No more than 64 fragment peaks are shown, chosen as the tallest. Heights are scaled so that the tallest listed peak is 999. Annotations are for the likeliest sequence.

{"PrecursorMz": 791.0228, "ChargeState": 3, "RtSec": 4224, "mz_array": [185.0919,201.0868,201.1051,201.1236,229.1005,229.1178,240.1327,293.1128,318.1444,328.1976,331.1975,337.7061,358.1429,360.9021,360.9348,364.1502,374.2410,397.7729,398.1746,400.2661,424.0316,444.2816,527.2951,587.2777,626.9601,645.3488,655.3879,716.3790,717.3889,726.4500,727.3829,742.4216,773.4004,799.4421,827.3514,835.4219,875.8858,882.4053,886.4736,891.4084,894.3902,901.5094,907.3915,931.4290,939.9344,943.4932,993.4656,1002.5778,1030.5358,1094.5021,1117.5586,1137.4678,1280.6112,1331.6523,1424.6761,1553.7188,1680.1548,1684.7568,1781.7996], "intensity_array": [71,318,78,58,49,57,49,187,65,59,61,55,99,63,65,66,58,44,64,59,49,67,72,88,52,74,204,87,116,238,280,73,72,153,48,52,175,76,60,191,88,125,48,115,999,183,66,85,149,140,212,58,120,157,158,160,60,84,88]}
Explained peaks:
int. SP: 185.0919
b2: 201.0868
int. PM-28: 201.1051
int. PM: 229.1005
int. YE: 293.1128
y6(2+): 328.1976
y3: 331.1975
int. PME: 358.1429
b3: 364.1502
y6: 655.3879
y7: 742.4216
y8: 799.4421
y18-18(2+): 882.4053
y9: 886.4736
y18(2+): 891.4084
y19-17(2+): 931.4290
y19(2+): 939.9344
y10: 943.4932
y11: 1030.5358
y12: 1117.5586
y13: 1280.6112
y15: 1424.6761
y16: 1553.7188
y17: 1684.7568
y18: 1781.7996
Top candidate: EAYEPPMEGSYSSGSGSPARPSK
Certainty: 99%
Modified residues: none
Mass error: +1.3 ppm
Intensity explained: 58%
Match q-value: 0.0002
Protein match: ATP-dependent Clp protease, ATP-binding subunit ClpC (clpC, Q8KFX9)
Position in protein: 148-170
Cleavage: one end was not made by the enzyme

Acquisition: Origin (species): Chlorobaculum tepidum TLS. Experimental condition: material: whole cell lysate; time: 40 hours post incubation. Peptides were produced with trypsin as the protease. Fragmentation method: HCD.